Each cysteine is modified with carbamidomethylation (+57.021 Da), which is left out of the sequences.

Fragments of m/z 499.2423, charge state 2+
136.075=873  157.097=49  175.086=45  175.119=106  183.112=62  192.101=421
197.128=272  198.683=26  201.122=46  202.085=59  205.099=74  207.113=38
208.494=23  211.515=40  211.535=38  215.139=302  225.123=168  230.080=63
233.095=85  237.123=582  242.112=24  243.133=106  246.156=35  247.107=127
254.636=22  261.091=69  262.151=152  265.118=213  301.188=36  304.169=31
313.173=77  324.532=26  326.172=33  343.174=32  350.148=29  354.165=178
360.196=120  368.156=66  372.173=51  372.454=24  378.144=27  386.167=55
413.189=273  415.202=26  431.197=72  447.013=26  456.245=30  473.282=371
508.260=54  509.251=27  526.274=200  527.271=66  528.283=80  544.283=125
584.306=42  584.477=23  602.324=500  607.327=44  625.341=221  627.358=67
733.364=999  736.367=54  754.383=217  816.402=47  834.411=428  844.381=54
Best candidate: YTMEINAR
Probability: 99%
Other candidates: nothing close
PTMs: none
Molecular formula: C42H68N12O14S
Theoretical neutral mass: 996.4699 Da
Explained intensity: 59%
Bonds covered: 7 of 7
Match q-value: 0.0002
Residues the ladder does not order: none
Ion assignments:
ion	m/z
y1	175.119
y2	246.156
y3	360.196
y4	473.282
y5	602.324
y6	733.364
y7	834.411
b2	265.118
y3-NH3	343.174
y7-H2O	816.402
b2-H2O	247.107
b3-H2O	378.144
a2	237.123
TM-CO internal	205.099
EI-CO internal	215.139
EI-H2O internal	225.123
TM internal	233.095
EI internal	243.133
ME internal	261.091
imm(Y)	136.075

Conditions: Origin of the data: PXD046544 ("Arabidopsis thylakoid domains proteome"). Derived from Arabidopsis thaliana. Sample conditions: strain: Col-0; genotype: wild type; material: thylakoid stroma lamellae fraction. The digestion used trypsin. Data were collected with HCD fragmentation on Q Exactive.